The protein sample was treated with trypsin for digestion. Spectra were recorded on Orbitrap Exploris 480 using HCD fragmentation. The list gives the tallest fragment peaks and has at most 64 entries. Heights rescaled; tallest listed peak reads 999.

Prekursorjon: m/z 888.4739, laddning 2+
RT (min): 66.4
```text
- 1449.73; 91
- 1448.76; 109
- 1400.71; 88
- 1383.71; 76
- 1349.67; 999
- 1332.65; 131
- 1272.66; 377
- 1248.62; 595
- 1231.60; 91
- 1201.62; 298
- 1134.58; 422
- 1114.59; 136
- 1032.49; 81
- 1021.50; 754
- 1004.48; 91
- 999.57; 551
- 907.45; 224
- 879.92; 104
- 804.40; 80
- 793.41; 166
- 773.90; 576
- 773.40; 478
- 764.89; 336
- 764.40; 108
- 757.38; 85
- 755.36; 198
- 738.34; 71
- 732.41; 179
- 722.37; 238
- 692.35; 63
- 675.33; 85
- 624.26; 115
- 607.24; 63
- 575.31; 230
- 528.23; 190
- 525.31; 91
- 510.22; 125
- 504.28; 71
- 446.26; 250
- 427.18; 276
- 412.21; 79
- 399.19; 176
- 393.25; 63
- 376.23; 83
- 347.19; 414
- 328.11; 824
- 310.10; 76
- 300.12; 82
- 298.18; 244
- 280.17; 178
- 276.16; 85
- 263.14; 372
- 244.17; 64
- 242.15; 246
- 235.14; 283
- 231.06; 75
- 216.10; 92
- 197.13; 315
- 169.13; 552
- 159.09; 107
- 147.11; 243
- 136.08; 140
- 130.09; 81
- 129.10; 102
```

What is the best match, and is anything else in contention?
* YVLQASDPAVSQAWIK (99%)

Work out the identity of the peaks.
  129.10 y1-H2O
  130.09 y1-NH3
  136.08 imm Y
  147.11 y1
  159.09 imm W
  235.14 a2
  263.14 b2
  300.12 int. SDP
  376.23 b3
  504.28 b4
  692.35 y13-NH3++
  732.41 y6
  999.57 y9
  1114.59 y10
  1201.62 y11
  1272.66 y12
  1383.71 y13-NH3
  1400.71 y13
Probably co-isolated: DDPVTNLNNAFEVAEK (2+), giving b2 231.06, y2 276.16, b3 328.11, y3 347.19, b4 427.18, y4 446.26, b5 528.23, y5 575.31, y6 722.37, b7 755.36, y7 793.41, y8 907.45, y9 1021.50, y10 1134.58, y11 1248.62, y12 1349.67